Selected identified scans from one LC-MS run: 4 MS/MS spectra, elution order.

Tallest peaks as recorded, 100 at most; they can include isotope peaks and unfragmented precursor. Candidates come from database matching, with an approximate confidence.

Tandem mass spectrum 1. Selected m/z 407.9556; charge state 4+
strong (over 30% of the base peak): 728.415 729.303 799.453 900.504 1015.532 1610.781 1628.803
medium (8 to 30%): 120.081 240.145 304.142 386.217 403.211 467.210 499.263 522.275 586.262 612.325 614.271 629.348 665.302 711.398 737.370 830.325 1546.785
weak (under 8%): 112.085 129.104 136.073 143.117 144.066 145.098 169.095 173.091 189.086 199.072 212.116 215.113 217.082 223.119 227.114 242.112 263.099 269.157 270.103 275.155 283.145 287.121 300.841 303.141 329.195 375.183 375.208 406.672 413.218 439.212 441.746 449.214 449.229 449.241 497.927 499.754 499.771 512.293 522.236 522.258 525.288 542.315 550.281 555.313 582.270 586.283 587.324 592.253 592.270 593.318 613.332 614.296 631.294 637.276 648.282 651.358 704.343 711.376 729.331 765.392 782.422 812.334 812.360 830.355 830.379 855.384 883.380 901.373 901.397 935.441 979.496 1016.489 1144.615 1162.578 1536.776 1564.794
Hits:
#1 M(+15.99)RYFDTAVSRPGRG (98%)
Molecular formula: C69H109N23O21S
Explained intensity: 71%
Peak identities:
y4 386.217
y5 542.315
y6 629.348
y7 728.415
y8 799.453
y9 900.504
y9+++ 300.841
y10 1015.532
y11 1162.578
b2 304.142
b3 467.210
b4 614.271
b5 729.303
b6 830.355
b7 901.397
y2-NH3 215.113
y5-NH3 525.288
y6-NH3 612.325
y7-NH3 711.398
y8-NH3 782.422
y9-H2O++ 441.746
y10-H2O++ 499.263
y10-NH3++ 499.754
y11-H2O 1144.615
b2-CH4SO 240.145
b2-NH3 287.121
b2-NH3++ 144.066
b3-CH4SO 403.211
b4-CH4SO 550.281
b5-CH4SO 665.302
b6-H2O 812.334
b7-H2O 883.380
b13-NH3 1536.776
a3 439.212
a4 586.283
prec 1628.803
int. TA-CO 145.098
int. TA 173.091
int. DT-CO 189.086
int. DT-H2O 199.072
int. DT 217.082
int. FD 263.099
int. RYFD 582.270
immonium R-NH3 112.085
immonium F 120.081
immonium Y 136.073
y10-H2O++ 13C 499.771
y6-NH3 13C 613.332

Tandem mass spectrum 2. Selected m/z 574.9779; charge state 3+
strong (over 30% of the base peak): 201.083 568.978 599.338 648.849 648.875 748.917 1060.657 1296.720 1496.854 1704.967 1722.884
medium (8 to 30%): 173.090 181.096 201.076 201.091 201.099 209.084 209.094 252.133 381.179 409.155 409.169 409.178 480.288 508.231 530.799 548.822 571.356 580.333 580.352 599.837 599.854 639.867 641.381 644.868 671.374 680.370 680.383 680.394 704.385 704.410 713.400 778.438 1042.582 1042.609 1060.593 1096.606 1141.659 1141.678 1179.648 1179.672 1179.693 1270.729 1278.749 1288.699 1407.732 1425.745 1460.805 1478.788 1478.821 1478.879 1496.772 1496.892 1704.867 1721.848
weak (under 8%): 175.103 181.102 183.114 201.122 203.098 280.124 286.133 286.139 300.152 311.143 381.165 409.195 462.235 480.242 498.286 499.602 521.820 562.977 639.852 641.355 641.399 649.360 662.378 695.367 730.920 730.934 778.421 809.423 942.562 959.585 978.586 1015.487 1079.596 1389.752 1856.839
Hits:
#1 EPAEVTTTVLVRRDH (99%)
Molecular formula: C73H123N23O25
Explained intensity: 45%
Peak identities:
y8++ 498.286
y9 1096.606
y9++ 548.822
y10++ 599.338
y11++ 648.875
y12 1425.745
y12++ 713.400
y13 1496.854
y13++ 748.917
b12 1296.720
b12++ 648.849
y3-H2O 409.195
y6-NH3 778.438
y8-NH3 978.586
y9-NH3 1079.596
y10-H2O 1179.648
y11-H2O++ 639.867
y12-H2O 1407.732
y12-H2O++ 704.385
y13-H2O 1478.821
b2-H2O 209.094
b3-H2O 280.124
b4-H2O 409.169
b5-H2O 508.231
b12-H2O 1278.749
b12-H2O++ 639.852
prec-H2O+++ 568.978
int. AE-CO 173.090
int. VT-H2O 183.114
int. AE 201.091
int. VT 201.122
int. AEV 300.152
y10++ 13C 599.837
b12++ 13C 649.360

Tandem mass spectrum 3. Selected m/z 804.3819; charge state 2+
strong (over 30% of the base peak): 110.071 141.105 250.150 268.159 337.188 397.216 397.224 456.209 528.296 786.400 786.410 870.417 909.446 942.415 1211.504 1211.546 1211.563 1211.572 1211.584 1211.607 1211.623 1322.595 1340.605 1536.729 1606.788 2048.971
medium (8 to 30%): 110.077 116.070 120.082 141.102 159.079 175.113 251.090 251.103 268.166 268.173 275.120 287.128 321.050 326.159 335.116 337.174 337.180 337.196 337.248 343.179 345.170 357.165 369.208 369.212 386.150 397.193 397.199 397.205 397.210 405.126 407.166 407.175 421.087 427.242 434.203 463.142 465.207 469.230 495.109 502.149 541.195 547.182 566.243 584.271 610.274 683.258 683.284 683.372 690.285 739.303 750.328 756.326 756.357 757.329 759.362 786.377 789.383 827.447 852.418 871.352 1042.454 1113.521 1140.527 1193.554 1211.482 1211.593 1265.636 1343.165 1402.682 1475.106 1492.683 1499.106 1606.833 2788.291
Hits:
#1 APVEPATADATEIHDA (90%)
Molecular formula: C68H106N18O27
Explained intensity: 16%
Peak identities:
y5 584.271
y7 756.357
y9 942.415
y12 1211.546
y13 1340.605
y15 1536.729
b3 268.166
b4 397.210
b9 852.418
y12-H2O 1193.554
y13-H2O 1322.595
a2 141.102
a4 369.212
immonium H 110.071

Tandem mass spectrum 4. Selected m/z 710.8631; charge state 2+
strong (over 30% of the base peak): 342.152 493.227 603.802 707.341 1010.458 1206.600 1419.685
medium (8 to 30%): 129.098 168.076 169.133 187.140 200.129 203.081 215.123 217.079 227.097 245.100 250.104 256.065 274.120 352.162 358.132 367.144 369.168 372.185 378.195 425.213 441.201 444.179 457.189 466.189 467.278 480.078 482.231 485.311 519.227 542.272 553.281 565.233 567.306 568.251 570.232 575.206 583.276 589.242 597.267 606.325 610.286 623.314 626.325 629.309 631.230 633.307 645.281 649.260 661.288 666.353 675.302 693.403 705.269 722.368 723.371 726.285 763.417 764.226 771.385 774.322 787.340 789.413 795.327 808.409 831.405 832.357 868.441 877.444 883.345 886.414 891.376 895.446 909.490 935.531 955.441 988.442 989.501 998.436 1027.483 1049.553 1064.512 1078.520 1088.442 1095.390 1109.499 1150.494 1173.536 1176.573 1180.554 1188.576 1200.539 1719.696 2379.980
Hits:
#1 TLPVDSTTLDGSKS (99%)
Molecular formula: C59H101N15O25
Explained intensity: 25%
Peak identities:
y4 378.195
y5 493.227
y6 606.325
y7 707.341
y8 808.409
y9 895.446
y10 1010.458
y11 1109.499
y12 1206.600
y12++ 603.802
y9-H2O 877.444
y12-H2O 1188.576
a2 187.140

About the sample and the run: The biological source of the sample is Homo sapiens. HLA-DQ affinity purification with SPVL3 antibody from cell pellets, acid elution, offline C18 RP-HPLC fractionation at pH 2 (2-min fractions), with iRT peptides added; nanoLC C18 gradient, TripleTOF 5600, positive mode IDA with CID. Prep note: protease digestion skipped. Source instrument: TripleTOF 5600.